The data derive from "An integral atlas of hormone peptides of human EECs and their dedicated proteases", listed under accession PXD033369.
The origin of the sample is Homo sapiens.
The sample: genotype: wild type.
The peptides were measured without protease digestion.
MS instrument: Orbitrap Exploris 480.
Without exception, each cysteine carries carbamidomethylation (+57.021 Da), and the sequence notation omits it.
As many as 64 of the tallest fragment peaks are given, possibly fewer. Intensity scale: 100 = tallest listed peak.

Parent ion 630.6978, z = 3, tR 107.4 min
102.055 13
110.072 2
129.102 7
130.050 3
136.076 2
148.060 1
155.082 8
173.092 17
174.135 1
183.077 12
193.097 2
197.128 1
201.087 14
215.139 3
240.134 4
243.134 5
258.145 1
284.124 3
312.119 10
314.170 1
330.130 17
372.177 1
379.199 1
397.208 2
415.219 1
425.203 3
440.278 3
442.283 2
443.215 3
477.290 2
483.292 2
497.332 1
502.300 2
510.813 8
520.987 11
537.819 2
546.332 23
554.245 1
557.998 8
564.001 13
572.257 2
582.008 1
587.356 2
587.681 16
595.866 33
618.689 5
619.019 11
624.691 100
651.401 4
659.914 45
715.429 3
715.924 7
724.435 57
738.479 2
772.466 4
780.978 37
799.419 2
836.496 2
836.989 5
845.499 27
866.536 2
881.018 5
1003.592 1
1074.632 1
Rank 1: EAELEKVAHQLQALRR-[Amidated] (very strong)
Calculated monoisotopic mass: 1889.0595 Da
Precursor error: +6.4 ppm
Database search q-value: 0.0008
Protein: Chromogranin-A (CHGA, P10645)
Location: 441-456
Organism: Homo sapiens
Stretches of unproven order: Q10-R15
Ion assignments:
- precursor-H2O^3, 624.691
- y12^2, 724.435
- y11^2, 659.914
- y13^2, 780.978
- y10^2, 595.866
- y14^2, 845.499
- y9^2, 546.332
- a2, 173.092
- b3, 330.130
- y15^3, 587.681
- b2, 201.087
- a1, 102.055
- y14^3, 564.001
- b2-H2O, 183.077
- y13^3, 520.987
- b3-H2O, 312.119
- y8^2, 510.813
- y12-NH3^2, 715.924
- y14-NH3^2, 836.989
- int(EL), 243.134
- y15^2, 881.018
- y11-NH3^2, 651.401
- int(EK-H2O), 240.134
- y13-NH3^2, 772.466
- int(EL-CO), 215.139
- b4-H2O, 425.203
- b4, 443.215
- y12-H2O^2, 715.429
- y14-H2O^2, 836.496
- y7^2, 442.283
- y10-NH3^2, 587.356
- y6-NH3, 738.479
- b5, 572.257
- y7-NH3, 866.536
- b7, 799.419
- y9-NH3^2, 537.819
- y8-NH3^2, 502.300
- H immonium, 110.072
- a4, 415.219
- int(ELE), 372.177
- y1, 174.135
- y9-NH3, 1074.632
- b5-H2O, 554.245
- y4-NH3, 497.332
- y8-NH3, 1003.592
- int(AEL), 314.170
- int(EK), 258.145